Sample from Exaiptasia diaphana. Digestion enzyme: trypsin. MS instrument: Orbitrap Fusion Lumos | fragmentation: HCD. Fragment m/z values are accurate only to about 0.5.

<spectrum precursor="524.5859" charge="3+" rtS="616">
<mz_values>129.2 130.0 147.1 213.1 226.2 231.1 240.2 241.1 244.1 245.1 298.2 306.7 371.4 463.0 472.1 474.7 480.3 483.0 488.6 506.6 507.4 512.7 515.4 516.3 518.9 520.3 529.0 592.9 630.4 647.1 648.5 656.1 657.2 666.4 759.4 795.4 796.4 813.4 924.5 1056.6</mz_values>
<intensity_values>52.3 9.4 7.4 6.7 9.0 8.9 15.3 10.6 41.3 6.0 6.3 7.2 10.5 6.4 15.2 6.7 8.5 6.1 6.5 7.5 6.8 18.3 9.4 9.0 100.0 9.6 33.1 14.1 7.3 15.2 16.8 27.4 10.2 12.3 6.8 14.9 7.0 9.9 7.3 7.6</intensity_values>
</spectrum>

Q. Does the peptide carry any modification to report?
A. No modification to report.

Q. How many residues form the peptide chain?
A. 13 residues in total.

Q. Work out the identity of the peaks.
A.
ion	m/z
y_1-H2O	129.2
y_1	147.1
y_2-H2O	226.2
a_2	231.1
y_2	244.1
y_6-H2O++	371.4
y_8++	480.3
prec-H2O+++	518.9
y_9++	529.0
y_10++	592.9
y_5	630.4
y_11-H2O++	648.5
b_11-H2O++	656.1
b_6-H2O	666.4
y_6	759.4
b_7-H2O	795.4
b_7	813.4
b_8-H2O	924.5
y_9	1056.6

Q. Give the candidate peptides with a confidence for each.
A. EEEKPAEEEKEPK
Reliability: confident, 99%

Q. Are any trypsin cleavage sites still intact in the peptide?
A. The chain stayed uncut after K10, which makes 1.

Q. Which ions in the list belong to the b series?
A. b7.

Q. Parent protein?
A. Histidine kinase/HSP90-like ATPase domain-containing protein (A0A913XNS9), residues 829 to 841.

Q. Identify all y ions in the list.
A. y1, y2, y5, y6, y8, y9 and y10.